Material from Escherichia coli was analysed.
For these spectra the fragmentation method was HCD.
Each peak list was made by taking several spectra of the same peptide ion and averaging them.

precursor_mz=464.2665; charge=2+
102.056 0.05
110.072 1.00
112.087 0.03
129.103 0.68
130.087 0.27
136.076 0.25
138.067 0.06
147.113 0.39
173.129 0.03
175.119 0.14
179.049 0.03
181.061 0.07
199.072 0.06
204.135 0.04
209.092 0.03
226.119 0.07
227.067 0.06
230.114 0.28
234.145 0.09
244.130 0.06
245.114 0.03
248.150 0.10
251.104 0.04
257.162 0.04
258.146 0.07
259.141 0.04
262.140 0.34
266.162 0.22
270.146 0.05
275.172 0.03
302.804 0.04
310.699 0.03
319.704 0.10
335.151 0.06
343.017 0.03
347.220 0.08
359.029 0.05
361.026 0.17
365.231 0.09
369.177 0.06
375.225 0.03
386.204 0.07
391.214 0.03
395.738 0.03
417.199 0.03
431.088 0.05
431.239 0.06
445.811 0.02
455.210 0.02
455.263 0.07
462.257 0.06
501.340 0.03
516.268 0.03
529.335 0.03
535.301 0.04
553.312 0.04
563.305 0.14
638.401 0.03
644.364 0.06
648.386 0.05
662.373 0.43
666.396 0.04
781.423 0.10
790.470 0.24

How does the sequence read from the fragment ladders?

Converting the precursor at m/z 464.2665 (2+) to neutral mass gives 926.518 Da.

The y ladder begins at 19.018 (water plus a proton) and is read from the C-terminus:
y1 147.113: +128.095 = K
y2 262.140: +115.027 = D
y3 375.225: +113.085 = L/I
y4 462.257: +87.032 = S
y5 563.305: +101.048 = T
y6 662.373: +99.068 = V
y7 790.470: +128.097 = K
What is left from the last y ion to MH+: 137.06 = H

b ladder from the N-terminus, baseline proton = 1.007:
b2 266.162: +265.155 = a gap that could be H + K
b3 365.231: +99.069 = V
b5 553.312: +188.081 = a gap that could be G + M, or S + T
b6 666.396: +113.084 = L/I
b7 781.423: +115.027 = D
From the final b ion to the whole peptide (MH+ minus water): 128.09 = K

Peptide matched to the spectrum: HKVTSIDK, computed mass 926.519 Da. Telling L from I takes more than these masses.

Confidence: 0.99
Explained peaks: 110.072 is imm. H, 129.103 is y1-H2O+, 130.087 is y1-NH3+, 147.113 is y1+, 244.130 is y2-H2O+, 245.114 is y2-NH3+, 248.150 is b2-H2O+, 262.140 is y2+, 266.162 is b2+, 347.220 is b3-H2O+, 365.231 is b3+, 375.225 is y3+, 391.214 is b7++, 395.738 is y7++, 417.199 is int TSID, 455.263 is parent-H2O++, 462.257 is y4+, 535.301 is b5-H2O+, 553.312 is b5+, 563.305 is y5+, 638.401 is a6+, 644.364 is y6-H2O+, 648.386 is b6-H2O+, 662.373 is y6+, 666.396 is b6+, 781.423 is b7+, 790.470 is y7+